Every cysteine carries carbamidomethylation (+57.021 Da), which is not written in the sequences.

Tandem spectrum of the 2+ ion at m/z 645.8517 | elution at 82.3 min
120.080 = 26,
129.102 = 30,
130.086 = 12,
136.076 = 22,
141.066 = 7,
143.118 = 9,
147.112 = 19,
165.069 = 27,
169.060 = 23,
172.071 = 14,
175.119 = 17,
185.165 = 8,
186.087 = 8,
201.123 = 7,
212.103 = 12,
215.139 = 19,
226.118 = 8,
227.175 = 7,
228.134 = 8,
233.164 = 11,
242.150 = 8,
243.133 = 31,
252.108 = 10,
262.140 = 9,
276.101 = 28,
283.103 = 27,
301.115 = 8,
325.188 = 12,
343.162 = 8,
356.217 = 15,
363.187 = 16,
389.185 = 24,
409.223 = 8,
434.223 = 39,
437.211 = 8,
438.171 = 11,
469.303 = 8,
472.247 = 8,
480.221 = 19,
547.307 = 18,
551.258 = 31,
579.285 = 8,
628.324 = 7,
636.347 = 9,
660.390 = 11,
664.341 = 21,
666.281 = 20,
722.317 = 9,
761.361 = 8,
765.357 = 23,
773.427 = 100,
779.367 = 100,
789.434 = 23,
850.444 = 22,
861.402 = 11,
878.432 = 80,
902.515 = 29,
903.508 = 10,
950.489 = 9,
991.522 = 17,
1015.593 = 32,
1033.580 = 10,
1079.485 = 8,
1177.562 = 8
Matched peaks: 129.102 is y1-H2O | 130.086 is y1-NH3 | 147.112 is y1 | 212.103 is b2-CH4SO | 262.140 is y2 | 276.101 is b2 | 325.188 is b3-CH4SO | 356.217 is int. LLE | 363.187 is y3 | 389.185 is b3 | 434.223 is y4 | 469.303 is int. LLEI | 547.307 is y5 | 660.390 is y6 | 789.434 is y7 | 902.515 is y8 | 1015.593 is y9
Top candidate: M[+15.9949]QLLEIIATDK [0.99]
Bonds covered: 9 of 10 | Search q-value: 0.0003 | Measured neutral mass: 1289.689 Da | Residues whose order the peaks leave open: M1-Q2

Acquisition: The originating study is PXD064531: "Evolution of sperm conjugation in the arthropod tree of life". The protein sample was treated with trypsin for digestion. The mass spectrometer used for acquisition was Orbitrap Fusion Lumos.